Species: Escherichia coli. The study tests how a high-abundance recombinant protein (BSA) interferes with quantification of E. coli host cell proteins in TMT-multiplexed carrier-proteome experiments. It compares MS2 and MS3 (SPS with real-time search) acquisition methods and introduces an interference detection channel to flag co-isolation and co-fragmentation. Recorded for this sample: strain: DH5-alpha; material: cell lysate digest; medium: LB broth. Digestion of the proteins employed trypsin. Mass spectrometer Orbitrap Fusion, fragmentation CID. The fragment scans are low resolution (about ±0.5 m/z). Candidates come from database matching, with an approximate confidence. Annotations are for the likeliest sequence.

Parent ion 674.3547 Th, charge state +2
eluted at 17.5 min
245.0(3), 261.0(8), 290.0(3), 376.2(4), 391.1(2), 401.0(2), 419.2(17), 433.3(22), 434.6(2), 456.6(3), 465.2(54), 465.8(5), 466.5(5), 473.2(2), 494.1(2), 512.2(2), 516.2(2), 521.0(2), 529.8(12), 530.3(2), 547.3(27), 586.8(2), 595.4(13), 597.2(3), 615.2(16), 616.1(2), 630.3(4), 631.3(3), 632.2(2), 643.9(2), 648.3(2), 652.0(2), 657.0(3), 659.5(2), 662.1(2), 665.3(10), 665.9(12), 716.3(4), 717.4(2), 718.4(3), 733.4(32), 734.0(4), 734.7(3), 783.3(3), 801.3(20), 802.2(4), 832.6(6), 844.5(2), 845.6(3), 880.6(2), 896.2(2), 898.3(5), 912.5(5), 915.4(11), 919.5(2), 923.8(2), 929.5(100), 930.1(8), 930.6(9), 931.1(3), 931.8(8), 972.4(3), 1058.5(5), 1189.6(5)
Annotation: y1 = 376.2; y2 = 433.3; y3 = 547.3; y4 = 733.4; y5 = 832.6; y6 = 929.5; y6^2+ = 465.2; y7 = 1058.5; y7^2+ = 529.8; y8 = 1189.6; y8^2+ = 595.4; b3 = 290.0; b4 = 419.2; b5 = 516.2; b6 = 615.2; b7 = 801.3; b8 = 915.4; b9 = 972.4; y4-17 = 716.3; y6-17 = 912.5; b4-18 = 401.0; b6-18 = 597.2; b7-18 = 783.3; b8-17 = 898.3; a4 = 391.1; prec-18^2+ = 665.3; b6 isotope = 616.1; y4-17 isotope = 717.4; b7 isotope = 802.2
Best match: SAMEPVWNGK[TMT6plex] (99%)
Modified residues: a TMT 6/10/11-plex tag on K10
Chemical formula: C57[13C]4H95N14[15N]O17S
Precursor error: +6.9 ppm
Intensity explained: 77%
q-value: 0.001
Stretches of unproven order: S1-A2